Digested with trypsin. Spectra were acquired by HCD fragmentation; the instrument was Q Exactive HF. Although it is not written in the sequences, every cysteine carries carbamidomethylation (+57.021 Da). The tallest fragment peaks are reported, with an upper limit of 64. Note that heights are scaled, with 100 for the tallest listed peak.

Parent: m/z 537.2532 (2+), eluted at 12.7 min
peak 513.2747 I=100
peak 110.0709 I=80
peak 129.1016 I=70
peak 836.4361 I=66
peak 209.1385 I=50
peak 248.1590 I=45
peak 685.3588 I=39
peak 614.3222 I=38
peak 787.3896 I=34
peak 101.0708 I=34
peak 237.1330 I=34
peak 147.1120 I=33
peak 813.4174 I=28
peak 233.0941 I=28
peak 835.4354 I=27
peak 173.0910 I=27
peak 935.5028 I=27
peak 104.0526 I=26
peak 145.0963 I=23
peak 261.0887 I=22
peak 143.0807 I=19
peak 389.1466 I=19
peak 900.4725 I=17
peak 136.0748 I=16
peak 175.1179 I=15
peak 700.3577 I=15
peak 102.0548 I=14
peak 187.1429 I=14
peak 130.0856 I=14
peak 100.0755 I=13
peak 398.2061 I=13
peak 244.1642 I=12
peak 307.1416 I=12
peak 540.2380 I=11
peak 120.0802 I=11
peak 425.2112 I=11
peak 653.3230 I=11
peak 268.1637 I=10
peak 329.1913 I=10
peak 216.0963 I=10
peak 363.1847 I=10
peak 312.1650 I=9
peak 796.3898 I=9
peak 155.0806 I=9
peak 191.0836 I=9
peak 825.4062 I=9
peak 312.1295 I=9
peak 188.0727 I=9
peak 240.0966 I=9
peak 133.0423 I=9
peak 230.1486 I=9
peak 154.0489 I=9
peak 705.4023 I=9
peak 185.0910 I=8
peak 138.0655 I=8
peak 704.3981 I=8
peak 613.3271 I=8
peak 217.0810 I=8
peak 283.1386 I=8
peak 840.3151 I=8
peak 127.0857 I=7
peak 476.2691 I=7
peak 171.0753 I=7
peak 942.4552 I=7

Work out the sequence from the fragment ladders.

For the precursor at m/z 537.2532 in charge state 2+, the neutral mass is 1072.492 Da.

Start at 19.018 (water plus a proton) and follow the y series from the C-terminus:
y1 175.1179: +156.1001 = R
y3 329.1913: +154.0734 = a gap consistent with G + P
y5 513.2747: +184.0834 = a gap consistent with P + S
y6 614.3222: +101.0475 = T
y7 685.3588: +71.0366 = A
y8 813.4174: +128.0586 = Q
y9 942.4552: +129.0378 = E
From the last y ion to the intact peptide (MH+): 131.04 = M

b series read N-terminus first; origin at a proton (1.007):
b2 261.0887: +260.0814 = a gap consistent with E + M
b3 389.1466: +128.0579 = Q

Result: MEQAT[184.0834][154.0734]R, incomplete where a mass is shown.

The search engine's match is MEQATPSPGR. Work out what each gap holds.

PS accounts for the 184.0834 gap (calc. 184.085).
PG accounts for the 154.0734 gap (calc. 154.074).
The peptide's calculated mass is 1072.497 Da.

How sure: very high, 99%
What each peak is: 101.0708 = immonium Q, 102.0548 = immonium E, 104.0526 = immonium M, 175.1179 = y1, 233.0941 = a2, 261.0887 = b2, 312.1650 = y3-NH3, 329.1913 = y3, 389.1466 = b3, 398.2061 = y8-H2O++, 513.2747 = y5, 614.3222 = y6, 685.3588 = y7, 796.3898 = y8-NH3, 813.4174 = y8, 942.4552 = y9